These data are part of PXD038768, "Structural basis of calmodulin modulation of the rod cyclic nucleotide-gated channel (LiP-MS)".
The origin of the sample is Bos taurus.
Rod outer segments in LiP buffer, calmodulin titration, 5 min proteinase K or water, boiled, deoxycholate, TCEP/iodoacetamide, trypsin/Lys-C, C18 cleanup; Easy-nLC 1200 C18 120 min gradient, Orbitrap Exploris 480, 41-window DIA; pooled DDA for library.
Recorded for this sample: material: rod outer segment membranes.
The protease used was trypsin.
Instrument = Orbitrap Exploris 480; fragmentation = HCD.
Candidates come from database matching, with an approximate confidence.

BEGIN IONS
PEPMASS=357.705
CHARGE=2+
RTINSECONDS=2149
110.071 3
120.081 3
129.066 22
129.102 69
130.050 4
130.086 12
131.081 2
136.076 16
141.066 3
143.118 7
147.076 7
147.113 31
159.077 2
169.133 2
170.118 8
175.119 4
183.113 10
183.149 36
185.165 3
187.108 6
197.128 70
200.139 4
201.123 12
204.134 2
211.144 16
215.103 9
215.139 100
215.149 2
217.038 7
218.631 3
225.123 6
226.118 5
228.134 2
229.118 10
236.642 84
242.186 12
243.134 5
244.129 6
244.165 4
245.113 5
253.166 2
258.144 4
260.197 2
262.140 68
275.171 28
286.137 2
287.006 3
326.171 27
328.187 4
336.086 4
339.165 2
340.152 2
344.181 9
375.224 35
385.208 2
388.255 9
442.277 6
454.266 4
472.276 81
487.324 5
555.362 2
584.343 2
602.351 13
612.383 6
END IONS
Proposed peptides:
1) EITALAP 50%
2) none of these 50%
Annotated peaks:
* 187.108 = y2
* 215.139 = a2
* 225.123 = b2-H2O
* 243.134 = b2
* 326.171 = b3-H2O
* 344.181 = b3
* 454.266 = y5-H2O
* 472.276 = y5